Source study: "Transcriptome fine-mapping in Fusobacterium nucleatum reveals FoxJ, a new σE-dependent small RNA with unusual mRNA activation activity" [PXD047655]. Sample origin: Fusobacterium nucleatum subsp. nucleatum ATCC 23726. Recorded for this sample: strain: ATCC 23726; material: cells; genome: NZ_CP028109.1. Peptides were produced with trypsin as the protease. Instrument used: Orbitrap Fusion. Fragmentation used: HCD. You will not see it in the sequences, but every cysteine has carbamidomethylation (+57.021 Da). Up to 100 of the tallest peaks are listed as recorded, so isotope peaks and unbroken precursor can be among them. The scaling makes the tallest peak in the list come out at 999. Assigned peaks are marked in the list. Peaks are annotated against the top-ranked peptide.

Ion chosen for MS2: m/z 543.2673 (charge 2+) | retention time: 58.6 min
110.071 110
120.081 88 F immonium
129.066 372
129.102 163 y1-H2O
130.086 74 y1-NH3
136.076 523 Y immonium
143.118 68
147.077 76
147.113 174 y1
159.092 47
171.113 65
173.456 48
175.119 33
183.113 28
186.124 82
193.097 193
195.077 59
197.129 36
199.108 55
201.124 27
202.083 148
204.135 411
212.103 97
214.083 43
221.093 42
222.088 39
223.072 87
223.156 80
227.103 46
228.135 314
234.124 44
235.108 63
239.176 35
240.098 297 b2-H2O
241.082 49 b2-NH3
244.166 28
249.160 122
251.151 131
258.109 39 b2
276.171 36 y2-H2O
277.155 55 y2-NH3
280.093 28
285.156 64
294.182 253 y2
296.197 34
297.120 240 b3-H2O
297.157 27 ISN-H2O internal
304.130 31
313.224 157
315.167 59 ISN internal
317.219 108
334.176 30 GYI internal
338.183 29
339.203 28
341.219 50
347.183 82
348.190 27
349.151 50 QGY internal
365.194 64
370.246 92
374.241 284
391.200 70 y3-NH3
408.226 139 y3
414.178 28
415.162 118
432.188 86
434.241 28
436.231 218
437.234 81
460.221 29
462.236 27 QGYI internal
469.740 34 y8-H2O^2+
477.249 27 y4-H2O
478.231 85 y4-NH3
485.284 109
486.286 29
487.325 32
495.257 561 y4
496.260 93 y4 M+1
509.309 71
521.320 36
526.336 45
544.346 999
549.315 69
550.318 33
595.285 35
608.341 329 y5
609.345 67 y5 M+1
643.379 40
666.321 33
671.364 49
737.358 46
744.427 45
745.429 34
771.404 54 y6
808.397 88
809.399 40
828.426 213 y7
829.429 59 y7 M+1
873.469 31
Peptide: EQGYISNFK [0.99]
Modifications: none | Monoisotopic mass: 1084.5189 Da | Precursor mass error: +1.0 ppm | Bonds covered: 7 of 8 | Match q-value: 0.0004 | Protein's organism: Fusobacterium nucleatum | Measured neutral mass: 1084.520 Da